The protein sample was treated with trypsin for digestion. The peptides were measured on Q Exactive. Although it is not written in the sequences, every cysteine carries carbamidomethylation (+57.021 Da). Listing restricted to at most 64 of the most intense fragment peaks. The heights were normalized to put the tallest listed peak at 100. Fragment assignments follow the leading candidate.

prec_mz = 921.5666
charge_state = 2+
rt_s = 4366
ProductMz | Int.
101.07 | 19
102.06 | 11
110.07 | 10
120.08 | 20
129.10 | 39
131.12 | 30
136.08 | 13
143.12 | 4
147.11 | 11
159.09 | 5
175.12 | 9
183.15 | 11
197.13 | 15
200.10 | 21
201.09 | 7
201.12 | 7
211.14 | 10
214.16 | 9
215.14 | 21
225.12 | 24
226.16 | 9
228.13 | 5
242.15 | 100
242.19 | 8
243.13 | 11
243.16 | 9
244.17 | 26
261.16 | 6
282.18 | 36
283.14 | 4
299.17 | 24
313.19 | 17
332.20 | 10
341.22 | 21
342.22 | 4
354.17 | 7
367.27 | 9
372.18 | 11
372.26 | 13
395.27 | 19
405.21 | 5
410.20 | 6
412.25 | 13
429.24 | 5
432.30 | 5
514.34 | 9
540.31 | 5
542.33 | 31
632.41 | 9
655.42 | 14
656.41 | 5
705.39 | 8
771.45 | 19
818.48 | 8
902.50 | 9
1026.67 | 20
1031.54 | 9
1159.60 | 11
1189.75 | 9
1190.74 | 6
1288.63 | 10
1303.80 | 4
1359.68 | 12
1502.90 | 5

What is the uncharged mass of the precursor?
1841.119 Da, where the mass equals 2 times (m/z − 1.00728).

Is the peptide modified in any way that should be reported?
No, nothing to report.

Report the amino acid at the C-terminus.
K = lysine.

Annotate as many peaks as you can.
{"y1 +K": 147.11, "y2 +P": 244.17, "y3 +K": 372.26, "y5 +FI": 632.41, "y9": 1026.67, "b2 +LQ": 242.15, "b3 +V": 341.22, "b4 +A": 412.25, "b5 +Q": 540.31, "y1-H2O": 129.10, "y2-H2O": 226.16, "b2-NH3": 225.12, "a2": 214.16, "internal PIA": 282.18, "internal QVA": 299.17, "internal AQL": 313.19, "internal AIF": 332.20, "internal PIAI": 395.27, "internal QLY": 405.21, "internal PIAIF": 542.33, "internal PIAIFI": 655.42, "Q immonium": 101.07, "F immonium": 120.08, "Y immonium": 136.08}

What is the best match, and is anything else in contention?
LQVAQLYPIAIFIKPK
Confidence in the match: very high, 99%

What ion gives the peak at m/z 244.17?
The identity of the m/z 244.17 peak is y2: the last 2 residues (PK), charge 1+.